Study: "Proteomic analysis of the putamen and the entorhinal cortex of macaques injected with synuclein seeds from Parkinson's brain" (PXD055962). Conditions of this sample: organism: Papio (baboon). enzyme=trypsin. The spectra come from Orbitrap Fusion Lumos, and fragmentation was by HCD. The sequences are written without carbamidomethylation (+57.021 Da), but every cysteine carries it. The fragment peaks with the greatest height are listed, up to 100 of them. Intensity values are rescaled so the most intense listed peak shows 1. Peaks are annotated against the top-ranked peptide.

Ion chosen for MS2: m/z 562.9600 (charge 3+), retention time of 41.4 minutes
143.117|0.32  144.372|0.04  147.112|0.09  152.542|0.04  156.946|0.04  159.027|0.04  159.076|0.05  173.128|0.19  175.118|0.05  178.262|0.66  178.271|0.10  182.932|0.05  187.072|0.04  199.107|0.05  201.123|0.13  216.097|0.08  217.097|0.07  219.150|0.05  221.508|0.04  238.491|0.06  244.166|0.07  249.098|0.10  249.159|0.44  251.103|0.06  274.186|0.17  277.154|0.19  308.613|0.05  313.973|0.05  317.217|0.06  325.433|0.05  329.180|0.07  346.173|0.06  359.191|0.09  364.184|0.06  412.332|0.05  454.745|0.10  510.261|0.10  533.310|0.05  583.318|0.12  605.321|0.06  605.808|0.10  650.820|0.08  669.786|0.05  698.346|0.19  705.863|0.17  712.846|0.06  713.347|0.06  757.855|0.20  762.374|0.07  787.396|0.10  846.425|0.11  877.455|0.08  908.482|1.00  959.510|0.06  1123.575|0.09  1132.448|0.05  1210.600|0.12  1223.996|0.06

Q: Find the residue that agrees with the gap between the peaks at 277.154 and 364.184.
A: Subtraction gives 87.030, which matches the residue mass of serine (S) (87.032).

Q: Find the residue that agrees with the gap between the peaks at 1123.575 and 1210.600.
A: The gap comes to 87.025. The residue that fits is serine (S), residue mass 87.032.

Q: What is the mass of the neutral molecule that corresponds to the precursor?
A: Using (m/z − 1.00728) × 3, the mass is 1685.858 Da.

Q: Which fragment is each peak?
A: 147.112 [y1], 317.217 [y3], 583.318 [y5], 698.346 [y6], 908.482 [y8], 454.745 [y8++], 1123.575 [y10], 1210.600 [y11], 605.808 [y11++], 705.863 [y13++], 787.396 [y14++], 277.154 [b2], 364.184 [b3], 510.261 [y9-NH3++], 346.173 [b3-H2O], 249.159 [a2], 159.076 [int EG-CO], 173.128 [int SL-CO], 187.072 [int EG], 201.123 [int SL], 216.097 [int SQ], 251.103 [int YS]

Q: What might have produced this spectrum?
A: IYSLSSQPIDHEGIK (confidence 99%)

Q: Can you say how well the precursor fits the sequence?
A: The computed m/z is 562.9614; the error is therefore -2.5 ppm.